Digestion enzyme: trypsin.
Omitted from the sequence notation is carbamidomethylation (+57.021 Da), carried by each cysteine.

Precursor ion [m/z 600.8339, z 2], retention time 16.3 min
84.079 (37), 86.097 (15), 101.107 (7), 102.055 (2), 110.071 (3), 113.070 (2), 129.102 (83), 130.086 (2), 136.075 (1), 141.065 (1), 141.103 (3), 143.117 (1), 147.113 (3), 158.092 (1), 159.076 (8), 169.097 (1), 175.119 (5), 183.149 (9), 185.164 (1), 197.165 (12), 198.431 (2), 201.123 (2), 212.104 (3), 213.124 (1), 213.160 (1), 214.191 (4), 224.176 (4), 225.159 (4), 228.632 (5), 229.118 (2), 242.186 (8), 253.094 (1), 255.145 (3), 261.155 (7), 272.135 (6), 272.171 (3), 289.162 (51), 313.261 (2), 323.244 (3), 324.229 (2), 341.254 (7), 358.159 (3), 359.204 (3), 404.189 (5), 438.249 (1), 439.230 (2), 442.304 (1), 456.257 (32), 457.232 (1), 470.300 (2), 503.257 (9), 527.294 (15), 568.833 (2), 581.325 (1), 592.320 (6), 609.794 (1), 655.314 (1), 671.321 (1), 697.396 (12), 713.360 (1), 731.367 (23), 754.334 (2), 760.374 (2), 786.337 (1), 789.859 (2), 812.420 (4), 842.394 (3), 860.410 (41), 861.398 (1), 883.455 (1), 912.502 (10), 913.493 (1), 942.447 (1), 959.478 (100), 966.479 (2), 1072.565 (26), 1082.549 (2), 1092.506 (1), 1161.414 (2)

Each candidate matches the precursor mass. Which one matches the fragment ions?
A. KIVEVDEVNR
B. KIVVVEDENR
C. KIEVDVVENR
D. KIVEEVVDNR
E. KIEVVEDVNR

Pick D, KIVEEVVDNR.

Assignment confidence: very strong
Peak assignments:
- y1, 175.119
- y2, 289.162
- y3, 404.189
- y4, 503.257
- y6, 731.367
- y7, 860.410
- y8, 959.478
- y9, 1072.565
- b2, 242.186
- b3, 341.254
- b4, 470.300
- b8, 912.502
- y1-17, 158.092
- y2-17, 272.135
- y6-18, 713.360
- y7-18, 842.394
- y8-17, 942.447
- b2-18, 224.176
- b2-17, 225.159
- b3-18, 323.244
- b3-17, 324.229
- b5-18, 581.325
- a1, 101.107
- a2, 214.191
- a3, 313.261
- a4, 442.304
- parent-17^2, 592.320
- internal IV-28, 185.164
- internal VE-28, 201.123
- internal IV, 213.160
- internal VE, 229.118
- internal VEE, 358.159
- internal VEEV, 457.232
- imm(K-17), 84.079
- imm(L/I), 86.097
- imm(E), 102.055